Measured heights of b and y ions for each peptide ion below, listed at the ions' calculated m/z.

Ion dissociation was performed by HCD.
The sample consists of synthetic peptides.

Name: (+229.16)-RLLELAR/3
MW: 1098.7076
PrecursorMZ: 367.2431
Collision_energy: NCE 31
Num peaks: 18
175.119 849 y1+
180.124 40 y3++
193.639 470 b1++
246.156 440 y2+
250.181 70 b2++
306.723 100 b3++
359.240 879 y3+
371.245 999 b4++
386.271 50 b1+
427.787 490 b5++
463.305 330 b6++
488.283 939 y4+
499.355 10 b2+
601.367 310 y5+
612.439 20 b3+
714.451 210 y6+
741.482 120 b4+
854.566 60 b5+

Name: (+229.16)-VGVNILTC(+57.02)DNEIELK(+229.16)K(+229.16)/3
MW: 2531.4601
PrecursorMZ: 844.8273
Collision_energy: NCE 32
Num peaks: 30
329.239 411 b1+
367.270 59 y2++
376.276 411 y1+
386.260 235 b2+
423.812 353 y3++
485.328 353 b3+
488.334 235 y4++
544.876 411 y5++
599.371 470 b4+
609.397 59 y6++
666.419 999 y7++
712.456 588 b5+
723.932 118 y8++
733.534 294 y2+
803.947 176 y9++
825.540 529 b6+
846.618 235 y3+
854.471 411 y10++
911.013 411 y11++
926.587 235 b7+
967.555 176 y12++
975.660 470 y4+
1024.577 353 y13++
1079.103 235 b15++
1102.622 529 y15++
1201.645 353 b9+
1331.830 59 y7+
1444.730 118 b11+
1606.887 59 y9+
1707.935 118 y10+

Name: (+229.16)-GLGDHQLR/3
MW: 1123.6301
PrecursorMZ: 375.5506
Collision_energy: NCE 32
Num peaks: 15
175.119 999 y1+
277.164 210 y4++
287.192 100 b1+
288.203 869 y2+
334.677 30 y5++
355.195 60 b5++
400.276 80 b2+
416.262 559 y3+
419.224 60 b6++
419.730 70 y7++
457.297 160 b3+
553.320 100 y4+
572.324 679 b4+
709.383 40 b5+
725.369 30 y6+

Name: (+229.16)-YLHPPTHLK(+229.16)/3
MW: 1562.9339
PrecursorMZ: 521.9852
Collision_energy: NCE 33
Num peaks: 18
313.713 100 y3++
322.192 90 b3++
364.237 20 y4++
370.718 30 b4++
376.276 200 y1+
393.234 80 b1+
412.763 110 y5++
461.290 999 y6++
469.768 40 b6++
489.360 180 y2+
506.318 300 b2+
538.298 50 b7++
594.840 20 b8++
626.419 90 y3+
643.377 509 b3+
727.466 80 y4+
824.519 110 y5+
921.572 40 y6+

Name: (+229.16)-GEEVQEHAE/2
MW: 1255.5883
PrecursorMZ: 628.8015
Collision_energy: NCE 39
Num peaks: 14
148.060 40 y1+
219.098 60 y2+
287.192 30 b1+
356.156 370 y3+
416.234 130 b2+
485.199 50 y4+
519.756 639 b7++
545.277 659 b3+
555.275 150 b8++
613.258 20 y5+
644.345 619 b4+
712.326 10 y6+
772.404 669 b5+
901.446 999 b6+